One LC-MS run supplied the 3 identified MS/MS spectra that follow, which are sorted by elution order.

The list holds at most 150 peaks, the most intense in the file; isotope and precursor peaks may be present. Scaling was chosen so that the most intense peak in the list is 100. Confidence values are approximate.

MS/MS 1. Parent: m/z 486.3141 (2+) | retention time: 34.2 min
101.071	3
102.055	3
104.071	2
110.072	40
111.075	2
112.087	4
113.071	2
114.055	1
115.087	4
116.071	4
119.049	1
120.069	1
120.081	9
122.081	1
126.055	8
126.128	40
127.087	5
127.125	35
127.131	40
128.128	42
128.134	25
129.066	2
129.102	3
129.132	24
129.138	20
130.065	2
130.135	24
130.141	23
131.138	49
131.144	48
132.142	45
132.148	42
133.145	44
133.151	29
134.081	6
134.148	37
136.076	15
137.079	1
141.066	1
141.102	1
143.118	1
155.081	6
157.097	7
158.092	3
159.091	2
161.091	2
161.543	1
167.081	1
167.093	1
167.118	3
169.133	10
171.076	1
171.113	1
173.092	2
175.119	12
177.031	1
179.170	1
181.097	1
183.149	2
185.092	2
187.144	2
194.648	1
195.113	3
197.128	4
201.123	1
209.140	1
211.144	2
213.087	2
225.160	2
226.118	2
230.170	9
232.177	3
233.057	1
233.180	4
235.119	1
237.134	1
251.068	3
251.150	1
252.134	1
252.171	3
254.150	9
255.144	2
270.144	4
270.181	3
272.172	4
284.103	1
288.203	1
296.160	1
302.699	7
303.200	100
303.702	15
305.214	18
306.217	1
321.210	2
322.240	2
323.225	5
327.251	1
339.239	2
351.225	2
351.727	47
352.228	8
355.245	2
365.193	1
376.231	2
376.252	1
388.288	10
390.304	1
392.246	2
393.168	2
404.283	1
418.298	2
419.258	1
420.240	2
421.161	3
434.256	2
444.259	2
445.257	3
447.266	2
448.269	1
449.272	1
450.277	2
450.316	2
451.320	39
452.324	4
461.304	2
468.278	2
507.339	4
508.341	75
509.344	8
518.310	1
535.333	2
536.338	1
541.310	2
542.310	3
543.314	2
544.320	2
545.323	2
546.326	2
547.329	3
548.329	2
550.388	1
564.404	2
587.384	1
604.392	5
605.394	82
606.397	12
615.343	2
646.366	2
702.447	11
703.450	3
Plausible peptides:
1) VGLPPGK(+304.21) - 0.95
Mods: a TMTpro tag on K7 | Mass error: +0.0 ppm | Bonds covered: 5 of 6 | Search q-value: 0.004
Annotated peaks:
| m/z | ion |
|---|---|
| 126.13 | reporter ion |
| 127.13 | reporter ion |
| 127.13 | reporter ion |
| 128.13 | reporter ion |
| 128.13 | reporter ion |
| 129.13 | reporter ion |
| 129.14 | reporter ion |
| 130.14 | reporter ion |
| 130.14 | reporter ion |
| 131.14 | reporter ion |
| 131.14 | reporter ion |
| 132.14 | reporter ion |
| 132.15 | reporter ion |
| 133.15 | reporter ion |
| 133.15 | reporter ion |
| 134.15 | reporter ion |
| 157.10 | b2 |
| 252.13 | int(PPG) |
| 252.17 | b3-H2O |
| 270.18 | b3 |
| 305.21 | cleaved tag |
| 306.22 | cleaved tag 13C |
| 351.73 | y4++ |
| 352.23 | y4++ 13C |
| 451.32 | y1 |
| 452.32 | y1 13C |
| 508.34 | y2 |
| 509.34 | y2 13C |
| 587.38 | y3-H2O |
| 605.39 | y3 |
| 606.40 | y3 13C |
| 702.45 | y4 |
| 703.45 | y4 13C |

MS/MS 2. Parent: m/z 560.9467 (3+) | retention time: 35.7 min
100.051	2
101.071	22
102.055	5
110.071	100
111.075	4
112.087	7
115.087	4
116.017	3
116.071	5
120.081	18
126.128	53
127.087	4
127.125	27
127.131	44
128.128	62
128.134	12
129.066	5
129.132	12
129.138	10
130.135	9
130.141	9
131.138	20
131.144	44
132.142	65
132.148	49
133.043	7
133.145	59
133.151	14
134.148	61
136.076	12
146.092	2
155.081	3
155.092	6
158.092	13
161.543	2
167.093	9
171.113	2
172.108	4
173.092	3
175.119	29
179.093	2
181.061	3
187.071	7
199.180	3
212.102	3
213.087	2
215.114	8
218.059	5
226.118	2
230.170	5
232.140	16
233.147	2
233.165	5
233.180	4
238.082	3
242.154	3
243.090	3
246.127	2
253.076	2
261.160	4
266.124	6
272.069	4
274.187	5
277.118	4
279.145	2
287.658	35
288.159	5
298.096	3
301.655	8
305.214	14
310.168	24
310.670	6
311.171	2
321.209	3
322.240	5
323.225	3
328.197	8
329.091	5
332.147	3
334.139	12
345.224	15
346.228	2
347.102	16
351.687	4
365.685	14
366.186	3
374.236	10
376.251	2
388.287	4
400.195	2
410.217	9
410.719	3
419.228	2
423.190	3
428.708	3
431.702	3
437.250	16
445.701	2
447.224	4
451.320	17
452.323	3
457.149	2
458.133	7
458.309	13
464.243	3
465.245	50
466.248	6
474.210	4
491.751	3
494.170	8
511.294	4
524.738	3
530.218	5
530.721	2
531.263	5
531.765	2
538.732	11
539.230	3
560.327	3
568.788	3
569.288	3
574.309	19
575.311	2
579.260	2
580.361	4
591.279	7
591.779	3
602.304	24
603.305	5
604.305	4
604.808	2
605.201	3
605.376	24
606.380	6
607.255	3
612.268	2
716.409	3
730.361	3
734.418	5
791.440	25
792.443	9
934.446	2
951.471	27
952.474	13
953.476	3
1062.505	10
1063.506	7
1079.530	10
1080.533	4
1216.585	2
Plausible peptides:
1) (+304.21)-C(+57.02)HQC(+57.02)GEFIIGR - 0.99
Mods: a TMTpro tag on the N-terminus, carbamidomethylation on C1 and carbamidomethylation on C4 | Mass error: -0.8 ppm | Bonds covered: 10 of 10 | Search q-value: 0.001 | Termini: one end was not made by the enzyme
Annotated peaks:
| m/z | ion |
|---|---|
| 101.07 | imm(Q) |
| 102.06 | imm(E) |
| 110.07 | imm(H) |
| 111.08 | imm(H) 13C |
| 112.09 | imm(R-NH3) |
| 120.08 | imm(F) |
| 126.13 | reporter ion |
| 127.13 | reporter ion |
| 127.13 | reporter ion |
| 128.13 | reporter ion |
| 128.13 | reporter ion |
| 129.13 | reporter ion |
| 129.14 | reporter ion |
| 130.14 | reporter ion |
| 130.14 | reporter ion |
| 131.14 | reporter ion |
| 131.14 | reporter ion |
| 132.14 | reporter ion |
| 132.15 | reporter ion |
| 133.04 | imm(C(cam)) |
| 133.15 | reporter ion |
| 133.15 | reporter ion |
| 134.15 | reporter ion |
| 158.09 | y1-NH3 |
| 171.11 | int(IG) |
| 175.12 | y1 |
| 187.07 | int(GE) |
| 215.11 | y2-NH3 |
| 218.06 | int(C(+57.02)G) |
| 232.14 | y2 |
| 233.17 | int(FI-CO) |
| 261.16 | int(FI) |
| 266.12 | int(HQ) |
| 277.12 | int(EF) |
| 301.66 | b2++ |
| 305.21 | cleaved tag |
| 328.20 | y3-NH3 |
| 329.09 | int(C(+57.02)GE-H2O) |
| 334.14 | int(GEF) |
| 345.22 | y3 |
| 346.23 | y3 13C |
| 347.10 | int(C(+57.02)GE) |
| 365.69 | b3++ |
| 366.19 | b3++ 13C |
| 437.25 | a1 |
| 445.70 | b4++ |
| 447.22 | int(GEFI) |
| 458.31 | y4 |
| 465.25 | b1 |
| 466.25 | b1 13C |
| 474.21 | b5++ |
| 494.17 | int(C(+57.02)GEF) |
| 530.22 | b6-NH3++ |
| 530.72 | b6-NH3++ 13C |
| 531.26 | y9-H2O++ |
| 531.77 | y9-H2O++ 13C |
| 538.73 | b6++ |
| 539.23 | b6++ 13C |
| 574.31 | a2 |
| 575.31 | a2 13C |
| 602.30 | b2 |
| 603.31 | b2 13C |
| 604.31 | b2 13C2 |
| 605.38 | y5 |
| 606.38 | y5 13C |
| 612.27 | b7++ |
| 716.41 | y6-H2O |
| 730.36 | b3 |
| 734.42 | y6 |
| 791.44 | y7 |
| 792.44 | y7 13C |
| 934.45 | y8-NH3 |
| 951.47 | y8 |
| 952.47 | y8 13C |
| 953.48 | y8 13C2 |
| 1062.51 | y9-NH3 |
| 1063.51 | y9-NH3 13C |
| 1079.53 | y9 |
| 1080.53 | y9 13C |
| 1216.59 | y10 |

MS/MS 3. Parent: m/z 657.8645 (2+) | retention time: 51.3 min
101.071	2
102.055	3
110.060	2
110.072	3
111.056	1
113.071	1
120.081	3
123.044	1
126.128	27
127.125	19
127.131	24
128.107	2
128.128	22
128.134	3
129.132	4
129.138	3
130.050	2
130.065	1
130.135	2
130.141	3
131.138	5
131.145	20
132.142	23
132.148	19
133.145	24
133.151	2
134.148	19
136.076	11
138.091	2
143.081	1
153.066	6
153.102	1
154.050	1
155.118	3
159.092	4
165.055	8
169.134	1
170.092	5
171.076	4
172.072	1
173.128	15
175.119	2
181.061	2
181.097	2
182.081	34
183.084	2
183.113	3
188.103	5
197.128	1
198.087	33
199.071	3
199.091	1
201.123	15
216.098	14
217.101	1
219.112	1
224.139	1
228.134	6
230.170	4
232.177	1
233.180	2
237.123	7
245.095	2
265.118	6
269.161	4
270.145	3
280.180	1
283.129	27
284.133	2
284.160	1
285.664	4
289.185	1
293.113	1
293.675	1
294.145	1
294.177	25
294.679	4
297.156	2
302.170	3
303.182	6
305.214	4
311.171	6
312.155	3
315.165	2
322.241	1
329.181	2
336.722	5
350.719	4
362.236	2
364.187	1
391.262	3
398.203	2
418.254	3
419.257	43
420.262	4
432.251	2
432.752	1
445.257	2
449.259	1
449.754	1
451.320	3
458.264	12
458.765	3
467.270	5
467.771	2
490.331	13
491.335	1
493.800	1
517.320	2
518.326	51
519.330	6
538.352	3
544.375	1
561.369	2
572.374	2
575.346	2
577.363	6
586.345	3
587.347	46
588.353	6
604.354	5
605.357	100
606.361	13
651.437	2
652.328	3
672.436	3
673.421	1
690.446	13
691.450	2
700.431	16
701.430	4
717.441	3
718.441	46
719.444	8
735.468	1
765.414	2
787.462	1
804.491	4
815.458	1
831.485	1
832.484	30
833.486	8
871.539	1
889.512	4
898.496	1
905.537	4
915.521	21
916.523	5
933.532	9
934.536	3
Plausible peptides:
1) (+304.21)-NVSINTVTY - 0.99
Mods: a TMTpro tag on the N-terminus | Mass error: -0.6 ppm | Bonds covered: 8 of 8 | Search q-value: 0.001 | Termini: one end was not made by the enzyme
Annotated peaks:
| m/z | ion |
|---|---|
| 126.13 | reporter ion |
| 127.13 | reporter ion |
| 127.13 | reporter ion |
| 128.13 | reporter ion |
| 128.13 | reporter ion |
| 129.13 | reporter ion |
| 129.14 | reporter ion |
| 130.14 | reporter ion |
| 130.14 | reporter ion |
| 131.14 | reporter ion |
| 131.15 | reporter ion |
| 132.14 | reporter ion |
| 132.15 | reporter ion |
| 133.15 | reporter ion |
| 133.15 | reporter ion |
| 134.15 | reporter ion |
| 136.08 | imm(Y) |
| 173.13 | int(SI-CO) |
| 182.08 | y1 |
| 183.08 | y1 13C |
| 183.11 | int(SI-H2O) |
| 188.10 | int(NT-CO) |
| 198.09 | int(NT-H2O) |
| 199.09 | int(NT-H2O) 13C |
| 201.12 | int(SI) |
| 216.10 | int(NT) |
| 217.10 | int(NT) 13C |
| 228.13 | int(IN) |
| 265.12 | y2-H2O |
| 283.13 | y2 |
| 284.13 | y2 13C |
| 284.16 | int(TVT-H2O) |
| 297.16 | int(SIN-H2O) |
| 302.17 | int(TVT) |
| 305.21 | cleaved tag |
| 311.17 | int(INT-H2O) |
| 315.17 | int(SIN) |
| 329.18 | int(INT) |
| 364.19 | y3-H2O |
| 391.26 | a1 |
| 419.26 | b1 |
| 420.26 | b1 13C |
| 490.33 | a2 |
| 491.34 | a2 13C |
| 518.33 | b2 |
| 519.33 | b2 13C |
| 577.36 | a3 |
| 587.35 | b3-H2O |
| 588.35 | b3-H2O 13C |
| 605.36 | b3 |
| 606.36 | b3 13C |
| 690.45 | a4 |
| 691.45 | a4 13C |
| 700.43 | b4-H2O |
| 701.43 | b4-H2O 13C |
| 718.44 | b4 |
| 719.44 | b4 13C |
| 804.49 | a5 |
| 815.46 | b5-NH3 |
| 832.48 | b5 |
| 833.49 | b5 13C |
| 905.54 | a6 |
| 915.52 | b6-H2O |
| 916.52 | b6-H2O 13C |
| 933.53 | b6 |
| 934.54 | b6 13C |

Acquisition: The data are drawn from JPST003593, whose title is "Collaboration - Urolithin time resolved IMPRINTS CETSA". The sample was prepared from Homo sapiens. Cleavage enzyme: trypsin. The fragmentation method was HCD, and the measurements were made on Q Exactive.